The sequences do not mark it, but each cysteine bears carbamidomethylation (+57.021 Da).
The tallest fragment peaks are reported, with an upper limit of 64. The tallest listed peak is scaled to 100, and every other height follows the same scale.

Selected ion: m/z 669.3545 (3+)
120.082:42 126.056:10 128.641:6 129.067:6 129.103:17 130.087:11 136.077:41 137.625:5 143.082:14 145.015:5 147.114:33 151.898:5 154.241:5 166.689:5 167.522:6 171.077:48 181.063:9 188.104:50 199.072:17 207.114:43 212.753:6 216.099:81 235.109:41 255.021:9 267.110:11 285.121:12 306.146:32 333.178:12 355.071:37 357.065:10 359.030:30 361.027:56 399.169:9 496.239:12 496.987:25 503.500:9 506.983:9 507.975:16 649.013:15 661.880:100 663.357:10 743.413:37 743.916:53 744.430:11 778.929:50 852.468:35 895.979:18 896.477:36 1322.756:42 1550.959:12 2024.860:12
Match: NTSFAYPAIRYLLYGEK
Match confidence: confident, 99%
Molecular formula: C95H140N22O26
Monoisotopic mass: 2005.0309 Da
Share of listed intensity explained: 67%
Bonds covered: 8 of 16
Protein match: Small ribosomal subunit protein mS29 (DAP3, P51398)
Position in protein: 114-130
Organism: Homo sapiens
Observed mass: 2005.042 Da
Order taken from the database: N1-T2, P7-L13, G15-E16
Interpreted peaks: immonium F (120.082), y1-18 (129.103), y1-17 (130.087), immonium Y (136.077), y1 (147.114), a2 (188.104), b2-17 (199.072), int SF-28 (207.114), b2 (216.099), int SF (235.109), b3-18 (285.121), int SFA (306.146), y3 (333.178), y4 (496.239), y11^2 (661.880), prec-18^3 (663.357), y12^2 (743.413), y12^2 M+1 (743.916), y13^2 (778.929), y14^2 (852.468), y15^2 (895.979), y15^2 M+1 (896.477), y11 (1322.756)

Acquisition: In terms of species, the sample is from Homo sapiens. The digestion used trypsin. Fragmentation technique: HCD.